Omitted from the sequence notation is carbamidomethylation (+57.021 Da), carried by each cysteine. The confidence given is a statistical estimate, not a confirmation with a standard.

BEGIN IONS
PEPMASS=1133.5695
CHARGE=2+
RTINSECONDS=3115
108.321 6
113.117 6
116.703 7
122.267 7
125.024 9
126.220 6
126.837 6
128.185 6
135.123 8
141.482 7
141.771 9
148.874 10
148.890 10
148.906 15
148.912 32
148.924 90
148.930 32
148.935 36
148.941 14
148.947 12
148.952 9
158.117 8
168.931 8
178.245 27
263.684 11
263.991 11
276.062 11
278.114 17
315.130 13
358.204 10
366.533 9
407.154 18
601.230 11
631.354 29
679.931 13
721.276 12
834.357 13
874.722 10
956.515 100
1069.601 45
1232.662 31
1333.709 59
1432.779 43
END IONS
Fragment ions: 631.354: y6, 956.515: y9, 1069.601: y10, 1232.662: y11, 1333.709: y12, 1432.779: y13, 278.114: b2, 407.154: b3, 721.276: b6, 834.357: b7, 315.130: int QAD
Putative peptide: NYEQADIVTYLPIDTVANAR 0.90
Molecular formula: C100H156N26O34
Intensity explained: 45%
Bond coverage: 9 of 19
Precursor neutral mass: 2265.124 Da

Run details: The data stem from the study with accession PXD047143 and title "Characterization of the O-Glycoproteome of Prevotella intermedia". Sample species: Prevotella intermedia ATCC 25611 = DSM 20706. The sample: strain: ATCC 25611. Digestion of the proteins employed trypsin. Acquisition was done on Orbitrap Fusion Lumos.